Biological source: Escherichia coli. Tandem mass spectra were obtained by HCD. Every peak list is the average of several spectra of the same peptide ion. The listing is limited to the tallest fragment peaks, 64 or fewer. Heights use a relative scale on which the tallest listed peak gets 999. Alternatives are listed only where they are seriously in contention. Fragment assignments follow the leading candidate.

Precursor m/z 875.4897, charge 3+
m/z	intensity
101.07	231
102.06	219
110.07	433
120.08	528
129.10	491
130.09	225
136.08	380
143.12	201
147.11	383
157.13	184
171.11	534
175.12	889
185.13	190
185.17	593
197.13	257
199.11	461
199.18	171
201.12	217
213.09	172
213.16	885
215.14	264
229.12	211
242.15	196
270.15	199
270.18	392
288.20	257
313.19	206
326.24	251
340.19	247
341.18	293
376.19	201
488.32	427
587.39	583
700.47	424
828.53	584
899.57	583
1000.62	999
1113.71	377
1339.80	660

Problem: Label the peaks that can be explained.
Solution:
mz,ion
175.12,y1 +R
288.20,y2 +I
488.32,y4 +SI
587.39,y5 +V
700.47,y6 +I
828.53,y7 +Q
899.57,y8 +A
1000.62,y9 +T
1113.71,y10 +I
1339.80,y12 +PE
213.16,b2 +VL
326.24,b3 +L
185.17,a2
157.13,int. AL-CO
171.11,int. PT-CO
185.13,int. AL
197.13,int. IT-H2O
199.11,int. PT
201.12,int. SI
213.09,int. DP
215.14,int. IT
229.12,int. LD
242.15,int. QI
270.15,int. PTA
313.19,int. AQI
340.19,int. PEI
341.18,int. PTAA
376.19,int. LFD
101.07,immonium Q
102.06,immonium E
120.08,immonium F

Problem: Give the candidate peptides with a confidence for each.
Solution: VLLFDEPTAALDPEITAQIVSIIR (prob. 99%)

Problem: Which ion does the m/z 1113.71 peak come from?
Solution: m/z: 1113.71 | Ion: y10 | Description: the last 10 residues (ITAQIVSIIR), charge 1+

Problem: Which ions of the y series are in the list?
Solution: y1, y2, y4, y5, y6, y7, y8, y9, y10 and y12.

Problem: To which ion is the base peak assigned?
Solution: That's y9 at m/z 1000.62, in other words the last 9 residues (TAQIVSIIR), charge 1+.